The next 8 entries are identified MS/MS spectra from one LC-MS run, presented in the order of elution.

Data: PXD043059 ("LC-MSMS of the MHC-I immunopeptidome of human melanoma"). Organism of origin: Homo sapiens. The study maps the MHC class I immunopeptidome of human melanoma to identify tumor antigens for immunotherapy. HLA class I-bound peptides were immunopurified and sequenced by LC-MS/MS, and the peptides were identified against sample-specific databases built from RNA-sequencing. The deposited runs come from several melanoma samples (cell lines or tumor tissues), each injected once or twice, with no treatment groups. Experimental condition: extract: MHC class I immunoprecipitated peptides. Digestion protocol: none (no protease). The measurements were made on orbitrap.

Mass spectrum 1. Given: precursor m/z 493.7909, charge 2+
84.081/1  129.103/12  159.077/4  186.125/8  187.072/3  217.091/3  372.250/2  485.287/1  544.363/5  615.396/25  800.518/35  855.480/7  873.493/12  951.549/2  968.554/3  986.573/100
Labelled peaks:
* 84.081 = Imm-K-NH3
* 159.077 = a2
* 187.072 = b2
* 372.250 = y6++
* 485.287 = parent-NH3++
* 544.363 = y4
* 615.396 = y5
* 800.518 = y7
* 855.480 = b8
* 986.573 = parent
Interpretation: GEGKAQRKI
Chance of being right: 99%
Chemical formula: C41H75N15O13
Protein: Cap-specific mRNA (nucleoside-2'-O-)-methyltransferase 1 (CMTR1, Q8N1G2)
Neutral mass: 985.567 Da

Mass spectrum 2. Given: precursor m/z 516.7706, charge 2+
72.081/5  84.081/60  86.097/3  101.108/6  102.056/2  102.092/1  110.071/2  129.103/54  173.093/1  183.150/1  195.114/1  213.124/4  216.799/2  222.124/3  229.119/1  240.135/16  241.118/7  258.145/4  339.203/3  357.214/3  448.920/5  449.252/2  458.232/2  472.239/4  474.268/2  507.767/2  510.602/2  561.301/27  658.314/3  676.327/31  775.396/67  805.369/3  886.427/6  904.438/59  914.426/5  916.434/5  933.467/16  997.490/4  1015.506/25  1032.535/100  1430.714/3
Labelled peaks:
* 72.081 = Imm-V
* 84.081 = Imm-K-NH3
* 101.108 = a1
* 102.056 = Imm-E
* 229.119 = y2-H2O
* 240.135 = b2-H2O
* 241.118 = b2-NH3
* 258.145 = b2
* 339.203 = b3-H2O
* 357.214 = b3
* 458.232 = b8++
* 472.239 = b4
* 474.268 = y4
* 507.767 = parent-H2O++
* 561.301 = y5
* 658.314 = y6-H2O
* 676.327 = y6
* 775.396 = y7
* 886.427 = y8-H2O
* 904.438 = y8
* 1032.535 = parent
Interpretation: KEVDSAREV
Chance of being right: 99%
Chemical formula: C42H73N13O17
Protein: Fanconi anemia group J protein (BRIP1, Q9BX63)
Neutral mass: 1031.527 Da

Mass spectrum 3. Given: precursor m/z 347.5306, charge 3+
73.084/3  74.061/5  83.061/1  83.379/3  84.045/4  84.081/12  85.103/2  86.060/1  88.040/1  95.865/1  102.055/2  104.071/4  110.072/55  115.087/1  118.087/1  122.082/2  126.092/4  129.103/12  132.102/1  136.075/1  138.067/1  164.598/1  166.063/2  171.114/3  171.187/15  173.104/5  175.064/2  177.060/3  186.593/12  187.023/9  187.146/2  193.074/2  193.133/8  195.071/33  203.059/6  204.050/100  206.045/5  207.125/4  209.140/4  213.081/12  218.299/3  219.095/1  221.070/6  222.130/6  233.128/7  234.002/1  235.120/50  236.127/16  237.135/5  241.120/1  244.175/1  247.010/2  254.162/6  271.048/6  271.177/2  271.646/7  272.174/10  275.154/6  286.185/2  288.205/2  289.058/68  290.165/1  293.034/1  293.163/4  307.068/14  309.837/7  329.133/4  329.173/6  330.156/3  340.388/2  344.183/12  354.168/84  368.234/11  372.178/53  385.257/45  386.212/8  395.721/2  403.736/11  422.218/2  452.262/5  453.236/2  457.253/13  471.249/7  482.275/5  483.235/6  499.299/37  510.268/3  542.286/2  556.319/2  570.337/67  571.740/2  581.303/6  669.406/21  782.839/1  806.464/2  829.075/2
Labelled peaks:
* 110.072 = Imm-H
* 132.102 = y1
* 171.114 = internal VA
* 186.593 = b3++
* 193.133 = y3++
* 207.125 = a2
* 209.140 = internal HV-CO
* 235.120 = b2
* 236.127 = b4++
* 237.135 = internal HV
* 254.162 = internal PR
* 271.177 = y2-NH3
* 271.646 = b5++
* 288.205 = y2
* 344.183 = a3
* 354.168 = b3-H2O
* 368.234 = y3-NH3
* 372.178 = b3
* 385.257 = y3
* 403.736 = y7++
* 422.218 = internal HVAN
* 452.262 = y8++
* 453.236 = b4-H2O
* 471.249 = b4
* 482.275 = y4-NH3
* 499.299 = y4
* 542.286 = b5
* 570.337 = y5
* 669.406 = y6
* 806.464 = y7
Interpretation: HPHVANPRL
Chance of being right: 99%
Chemical formula: C46H73N17O11
Protein: PCI domain-containing protein 2 (PCID2, Q5JVF3)
Neutral mass: 1039.570 Da

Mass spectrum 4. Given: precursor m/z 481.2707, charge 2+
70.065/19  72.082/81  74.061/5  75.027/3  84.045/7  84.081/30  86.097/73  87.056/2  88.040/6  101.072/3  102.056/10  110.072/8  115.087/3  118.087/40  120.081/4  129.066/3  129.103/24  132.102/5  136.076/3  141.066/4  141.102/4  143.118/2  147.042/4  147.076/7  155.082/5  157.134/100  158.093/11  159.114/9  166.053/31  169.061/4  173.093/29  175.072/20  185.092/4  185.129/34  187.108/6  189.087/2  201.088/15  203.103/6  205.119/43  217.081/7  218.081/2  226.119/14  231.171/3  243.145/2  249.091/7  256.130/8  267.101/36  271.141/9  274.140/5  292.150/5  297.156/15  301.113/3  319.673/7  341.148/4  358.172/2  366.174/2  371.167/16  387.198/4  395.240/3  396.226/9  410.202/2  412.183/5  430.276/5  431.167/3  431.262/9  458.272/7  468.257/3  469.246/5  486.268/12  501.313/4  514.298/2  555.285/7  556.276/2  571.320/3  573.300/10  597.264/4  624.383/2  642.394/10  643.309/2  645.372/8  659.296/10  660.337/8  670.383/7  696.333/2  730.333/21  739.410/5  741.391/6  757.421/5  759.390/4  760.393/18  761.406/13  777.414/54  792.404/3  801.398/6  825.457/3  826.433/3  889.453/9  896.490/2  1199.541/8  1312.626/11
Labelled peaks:
* 72.082 = Imm-V
* 84.081 = Imm-K-NH3
* 86.097 = Imm-L/I
* 87.056 = Imm-N
* 118.087 = y1
* 147.076 = internal SS-CO
* 157.134 = a2
* 175.072 = internal SS
* 185.129 = b2
* 187.108 = y2-H2O
* 205.119 = y2
* 243.145 = internal KN
* 271.141 = internal NGV
* 274.140 = y3-H2O
* 292.150 = y3
* 358.172 = internal NGVS
* 387.198 = internal SKNG
* 514.298 = b5
* 571.320 = b6
* 642.394 = a7
* 670.383 = b7
* 739.410 = b8-H2O
* 757.421 = b8
* 777.414 = y8
Interpretation: ALSKNGVSSV
Chance of being right: 99%
Chemical formula: C40H72N12O15
Neutral mass: 960.527 Da
Likely co-fragmented peptide: AEDGSAGVRV (2+, m/z 480.74): b2 201.088, y4 430.276, y5 501.313, y7 645.372, y8 760.393

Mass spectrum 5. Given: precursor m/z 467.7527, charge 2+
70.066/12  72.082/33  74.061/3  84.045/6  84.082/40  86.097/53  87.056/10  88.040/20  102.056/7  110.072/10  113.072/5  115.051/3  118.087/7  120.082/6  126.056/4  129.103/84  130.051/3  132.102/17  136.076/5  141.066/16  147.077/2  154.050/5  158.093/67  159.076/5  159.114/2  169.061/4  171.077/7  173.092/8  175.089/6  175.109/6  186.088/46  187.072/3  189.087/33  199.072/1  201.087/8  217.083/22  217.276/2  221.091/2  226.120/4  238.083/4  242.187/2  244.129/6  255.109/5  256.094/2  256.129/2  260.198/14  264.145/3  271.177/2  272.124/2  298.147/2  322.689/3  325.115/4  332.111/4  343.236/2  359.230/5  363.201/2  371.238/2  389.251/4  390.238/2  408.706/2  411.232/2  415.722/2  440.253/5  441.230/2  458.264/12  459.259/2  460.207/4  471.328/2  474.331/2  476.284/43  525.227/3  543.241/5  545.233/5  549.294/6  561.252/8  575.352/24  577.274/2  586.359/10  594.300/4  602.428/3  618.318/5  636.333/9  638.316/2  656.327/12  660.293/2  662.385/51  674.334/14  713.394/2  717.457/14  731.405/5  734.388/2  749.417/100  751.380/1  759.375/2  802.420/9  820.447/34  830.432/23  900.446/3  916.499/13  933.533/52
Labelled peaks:
* 72.082 = Imm-V
* 74.061 = Imm-T
* 86.097 = Imm-L/I
* 87.056 = a1
* 132.102 = y1
* 141.066 = internal AS-H2O
* 158.093 = a2
* 159.076 = internal AS
* 169.061 = b2-NH3
* 171.077 = internal ST-H2O
* 186.088 = b2
* 189.087 = internal ST
* 255.109 = b3-H2O
* 256.094 = b3-NH3
* 271.177 = y2-NH3
* 322.689 = y6-H2O++
* 371.238 = y3-H2O
* 389.251 = y3
* 459.259 = y4-NH3
* 476.284 = y4
* 575.352 = y5
* 662.385 = y6
* 731.405 = y7-H2O
* 749.417 = y7
* 820.447 = y8
Interpretation: NASSVSTRL
Chance of being right: 99%
Chemical formula: C37H67N13O15
Protein: Forkhead box protein O4 (FOXO4, P98177)
Neutral mass: 933.491 Da
Likely co-fragmented peptide: SEDKTIKI (2+, m/z 467.27): b2 217.083, y2 260.198, b3 332.111, b4 460.207, y4 474.331, b5 561.252, y5 602.428, b6 674.334, y6 717.457

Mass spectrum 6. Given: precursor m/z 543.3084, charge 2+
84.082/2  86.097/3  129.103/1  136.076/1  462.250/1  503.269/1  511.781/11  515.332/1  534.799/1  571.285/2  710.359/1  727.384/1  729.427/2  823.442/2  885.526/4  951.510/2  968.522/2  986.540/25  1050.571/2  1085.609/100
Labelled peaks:
* 86.097 = Imm-L/I
* 515.332 = y4
* 534.799 = parent-NH3++
* 571.285 = b5
* 710.359 = b6-NH3
* 727.384 = b6
* 729.427 = y6
* 823.442 = b7-NH3
* 885.526 = y7
* 951.510 = b8-NH3
* 968.522 = b8
* 1085.609 = parent
Interpretation: AERVDRLQV
Chance of being right: 90%
Chemical formula: C45H80N16O15
Protein: Actin-binding protein WASF2 (WASF2, Q9Y6W5)
Neutral mass: 1084.602 Da

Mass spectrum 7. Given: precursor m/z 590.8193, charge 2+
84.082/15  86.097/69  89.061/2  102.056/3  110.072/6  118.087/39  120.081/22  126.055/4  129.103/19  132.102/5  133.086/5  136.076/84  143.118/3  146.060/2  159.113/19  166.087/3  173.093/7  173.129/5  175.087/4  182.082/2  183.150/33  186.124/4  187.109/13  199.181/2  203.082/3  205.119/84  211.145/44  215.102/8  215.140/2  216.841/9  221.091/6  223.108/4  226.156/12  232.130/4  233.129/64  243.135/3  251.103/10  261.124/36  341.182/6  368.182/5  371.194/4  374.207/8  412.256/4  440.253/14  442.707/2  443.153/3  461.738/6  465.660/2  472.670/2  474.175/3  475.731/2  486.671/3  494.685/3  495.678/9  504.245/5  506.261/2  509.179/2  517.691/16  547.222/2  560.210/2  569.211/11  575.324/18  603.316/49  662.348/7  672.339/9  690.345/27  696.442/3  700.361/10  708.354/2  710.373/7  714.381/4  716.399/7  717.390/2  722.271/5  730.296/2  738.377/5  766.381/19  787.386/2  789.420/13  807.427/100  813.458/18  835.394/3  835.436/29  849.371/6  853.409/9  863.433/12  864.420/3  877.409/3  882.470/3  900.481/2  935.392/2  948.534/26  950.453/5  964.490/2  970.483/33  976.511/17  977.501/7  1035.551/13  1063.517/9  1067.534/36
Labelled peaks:
* 84.082 = Imm-K-NH3
* 86.097 = Imm-L/I
* 118.087 = y1
* 136.076 = Imm-Y
* 183.150 = a2
* 187.109 = y2-H2O
* 205.119 = y2
* 211.145 = b2
* 215.102 = internal DV
* 223.108 = internal YS-CO
* 226.156 = internal PK
* 233.129 = internal PY-CO
* 251.103 = internal YS
* 261.124 = internal PY
* 341.182 = internal PKD
* 368.182 = y3
* 374.207 = b3
* 440.253 = internal PKDV
* 504.245 = internal YPKD
* 506.261 = internal KDVY
* 603.316 = internal PKDVY
* 690.345 = internal PKDVYS
* 710.373 = y6
* 714.381 = b6
* 789.420 = y7-H2O
* 807.427 = y7
* 813.458 = b7
* 970.483 = y8
* 976.511 = b8
* 1067.534 = y9
Interpretation: LPYPKDVYSV
Chance of being right: 99%
Chemical formula: C57H85N11O16
Protein: Protein DPCD (DPCD, Q9BVM2)
Neutral mass: 1179.624 Da

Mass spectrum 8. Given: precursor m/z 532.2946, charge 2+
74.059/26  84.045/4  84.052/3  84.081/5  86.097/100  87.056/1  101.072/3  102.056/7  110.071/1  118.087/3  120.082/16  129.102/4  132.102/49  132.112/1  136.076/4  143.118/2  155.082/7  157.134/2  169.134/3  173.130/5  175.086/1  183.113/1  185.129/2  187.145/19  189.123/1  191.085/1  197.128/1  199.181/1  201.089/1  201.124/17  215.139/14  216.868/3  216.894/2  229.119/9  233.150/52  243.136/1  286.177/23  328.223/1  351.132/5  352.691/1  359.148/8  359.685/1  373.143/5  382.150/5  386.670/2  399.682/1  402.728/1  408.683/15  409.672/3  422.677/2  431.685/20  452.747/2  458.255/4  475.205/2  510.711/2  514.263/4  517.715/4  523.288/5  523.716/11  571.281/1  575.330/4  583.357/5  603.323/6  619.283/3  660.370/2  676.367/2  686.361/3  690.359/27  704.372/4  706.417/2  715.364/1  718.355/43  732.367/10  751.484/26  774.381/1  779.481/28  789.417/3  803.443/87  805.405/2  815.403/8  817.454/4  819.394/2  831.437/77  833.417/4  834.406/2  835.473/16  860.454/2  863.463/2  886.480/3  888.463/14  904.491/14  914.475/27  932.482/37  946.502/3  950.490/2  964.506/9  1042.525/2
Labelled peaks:
* 74.059 = Imm-T
* 84.045 = Imm-E-H2O
* 86.097 = Imm-L/I
* 102.056 = Imm-E
* 120.082 = Imm-F
* 132.102 = y1
* 201.124 = a2
* 215.139 = y2-H2O
* 229.119 = b2
* 233.150 = y2
* 328.223 = y3-H2O
* 359.685 = b6++
* 514.263 = b4
* 523.288 = parent-H2O++
* 571.281 = b5
* 690.359 = a6
* 706.417 = y6
* 718.355 = b6
* 803.443 = a7
* 817.454 = y7-H2O
* 831.437 = b7
* 835.473 = y7
* 904.491 = a8
* 914.475 = b8-H2O
* 932.482 = b8
* 946.502 = y8-H2O
* 964.506 = y8
Interpretation: VEERGFLTI
Chance of being right: 99%
Chemical formula: C48H78N12O15
Protein: Anillin (ANLN, Q9NQW6)
Neutral mass: 1062.575 Da